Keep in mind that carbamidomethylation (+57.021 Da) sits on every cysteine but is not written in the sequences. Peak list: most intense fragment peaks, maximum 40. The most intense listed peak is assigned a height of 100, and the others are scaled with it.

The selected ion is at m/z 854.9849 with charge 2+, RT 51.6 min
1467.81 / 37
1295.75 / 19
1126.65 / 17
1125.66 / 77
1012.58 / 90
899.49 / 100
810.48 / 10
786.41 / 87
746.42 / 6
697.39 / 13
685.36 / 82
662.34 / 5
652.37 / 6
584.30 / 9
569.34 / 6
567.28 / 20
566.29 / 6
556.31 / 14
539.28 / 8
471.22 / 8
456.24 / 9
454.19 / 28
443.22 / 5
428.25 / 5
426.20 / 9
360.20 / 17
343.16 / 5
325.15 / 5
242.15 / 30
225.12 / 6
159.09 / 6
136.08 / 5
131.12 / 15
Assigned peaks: y4+ = 360.20, y7+ +PVE = 685.36, y8+ +T = 786.41, y9+ +L = 899.49, y10+ +L = 1012.58, y11+ +L = 1125.66, y13+ +GL = 1295.75, y15+ +GD = 1467.81, b2+ +IQ = 242.15, b5+ +GDG = 471.22, b6+ +L = 584.30, b7+ +L = 697.39, b8+ +L = 810.48, b2-NH3+ = 225.12, b5-NH3+ = 454.19, b6-H2O+ = 566.29, b6-NH3+ = 567.28, a5+ = 443.22, a6+ = 556.31, internal GDGL = 343.16
Possible peptides:
#1 IQGDGLLLLTPVEGAGR (0.99)
Molecular formula: C75H129N21O24; Monoisotopic mass: 1707.9519 Da; Explained intensity: 87%; Protein's organism: Amycolatopsis mediterranei; Neutral mass: 1707.955 Da; Residues the ladder does not order: I1-Q2, G3-D4, P11-E13, G14-R17

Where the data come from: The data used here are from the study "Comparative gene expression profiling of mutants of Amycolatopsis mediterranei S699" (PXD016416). The specimen is from Amycolatopsis mediterranei S699. Sample conditions: material: cells. The protein sample was treated with trypsin for digestion. The peptides were measured on Q Exactive.